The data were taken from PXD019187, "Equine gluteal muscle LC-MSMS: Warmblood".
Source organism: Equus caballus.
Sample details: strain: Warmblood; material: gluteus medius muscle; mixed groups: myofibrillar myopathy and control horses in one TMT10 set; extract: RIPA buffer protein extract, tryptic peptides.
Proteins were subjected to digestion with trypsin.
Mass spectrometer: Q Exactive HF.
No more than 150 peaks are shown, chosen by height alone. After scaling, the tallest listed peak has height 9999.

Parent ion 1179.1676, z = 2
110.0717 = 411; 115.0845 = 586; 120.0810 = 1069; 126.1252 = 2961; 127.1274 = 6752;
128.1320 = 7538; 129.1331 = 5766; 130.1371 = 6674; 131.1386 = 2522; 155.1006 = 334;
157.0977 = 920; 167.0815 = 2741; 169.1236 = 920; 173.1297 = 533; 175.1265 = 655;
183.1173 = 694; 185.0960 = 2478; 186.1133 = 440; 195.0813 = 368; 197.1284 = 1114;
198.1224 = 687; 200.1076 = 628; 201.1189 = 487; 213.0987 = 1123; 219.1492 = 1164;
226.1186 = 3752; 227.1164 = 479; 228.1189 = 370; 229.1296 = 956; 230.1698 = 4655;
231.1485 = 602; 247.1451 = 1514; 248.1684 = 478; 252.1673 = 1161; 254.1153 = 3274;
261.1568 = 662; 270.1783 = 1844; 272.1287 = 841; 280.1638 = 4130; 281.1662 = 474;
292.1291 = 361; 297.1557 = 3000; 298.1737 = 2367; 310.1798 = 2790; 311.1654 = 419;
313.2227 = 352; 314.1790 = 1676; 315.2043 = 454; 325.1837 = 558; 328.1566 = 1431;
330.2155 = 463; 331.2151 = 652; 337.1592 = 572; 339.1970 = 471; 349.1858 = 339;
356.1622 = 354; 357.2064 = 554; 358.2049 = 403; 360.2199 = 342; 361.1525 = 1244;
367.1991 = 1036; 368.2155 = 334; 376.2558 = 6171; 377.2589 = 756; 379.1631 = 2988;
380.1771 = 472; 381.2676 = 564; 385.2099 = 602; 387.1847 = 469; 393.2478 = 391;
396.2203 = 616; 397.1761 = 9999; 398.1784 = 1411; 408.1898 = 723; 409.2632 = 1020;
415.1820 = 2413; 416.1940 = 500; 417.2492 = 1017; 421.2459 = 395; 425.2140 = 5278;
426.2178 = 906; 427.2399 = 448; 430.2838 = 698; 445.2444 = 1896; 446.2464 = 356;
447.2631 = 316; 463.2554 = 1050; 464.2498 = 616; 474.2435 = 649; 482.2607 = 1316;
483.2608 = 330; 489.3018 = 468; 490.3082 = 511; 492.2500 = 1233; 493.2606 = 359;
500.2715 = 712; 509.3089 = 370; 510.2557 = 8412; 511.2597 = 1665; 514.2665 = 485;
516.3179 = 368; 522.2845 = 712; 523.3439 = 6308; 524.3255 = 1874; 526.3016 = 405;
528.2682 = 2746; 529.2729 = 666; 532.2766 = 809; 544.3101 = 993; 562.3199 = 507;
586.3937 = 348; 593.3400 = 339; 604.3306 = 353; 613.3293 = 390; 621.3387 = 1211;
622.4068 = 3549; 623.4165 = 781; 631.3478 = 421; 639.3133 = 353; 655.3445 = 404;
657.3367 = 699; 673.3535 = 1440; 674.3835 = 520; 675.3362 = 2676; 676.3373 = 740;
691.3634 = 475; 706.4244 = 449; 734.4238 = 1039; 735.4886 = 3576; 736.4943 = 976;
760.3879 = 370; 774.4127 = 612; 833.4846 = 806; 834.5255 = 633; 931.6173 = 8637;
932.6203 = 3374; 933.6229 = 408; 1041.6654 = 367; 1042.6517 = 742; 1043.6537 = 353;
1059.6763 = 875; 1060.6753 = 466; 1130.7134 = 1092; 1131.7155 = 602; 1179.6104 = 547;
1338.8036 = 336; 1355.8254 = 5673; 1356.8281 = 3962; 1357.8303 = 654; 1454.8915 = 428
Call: [+42.0106]-TSPSIFVEVPQAQPVLVFK[+229.1629], 0.99
Elemental formula: C109[13C]4H178N23[15N]O30
Error: -1.6 ppm
Share of listed intensity explained: 59%
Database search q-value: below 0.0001
Protein: Aspartate aminotransferase, cytoplasmic (GOT1, P08906)
Protein positions: 2-20
Measured neutral mass: 2356.321 Da
Order not fixed by the main ion series: T1-S4, V7-E8, P10-Q11, P14-L16, F18-K19
Ions assigned:
  397.1761 b4-H2O
  931.6173 y6
  510.2557 b5-H2O
  128.1320 reporter
  127.1274 reporter
  130.1371 reporter
  523.3439 y2
  129.1331 reporter
  1355.8254 y10
  425.2140 internal-PQAQ
  230.1698 whole tag
  280.1638 internal-PSI-H2O
  1356.8281 y10+i
  622.4068 y3
  932.6203 y6+i
  297.1557 internal-PQA
  126.1252 reporter
  528.2682 b5
  675.3362 b6
  131.1386 reporter
  415.1820 b4
  298.1737 internal-PSI
  445.2444 internal-PSIF
  511.2597 b5-H2O+i
  673.3535 internal-PSIFVE
  398.1784 b4-H2O+i
  621.3387 internal-PQAQPV
  1130.7134 y8
  120.0810 imm. F
  544.3101 internal-PSIFV
  426.2178 internal-PQAQ+i
  1059.6763 y7
  833.4846 y13-NH3²⁺
  1042.6517 y7-NH3
  676.3373 b6+i
  500.2715 a5
  529.2729 b5+i
  1357.8303 y10+2i
  385.2099 internal-SPSI
  1131.7155 y8+i
  281.1662 internal-PSI-H2O+i
  387.1847 a4
  1060.6753 y7+i
  1454.8915 y11
  933.6229 y6+2i
  446.2464 internal-PSIF+i
  1043.6537 y7-NH3+i
  1338.8036 y10-NH3
  447.2631 internal-SIFV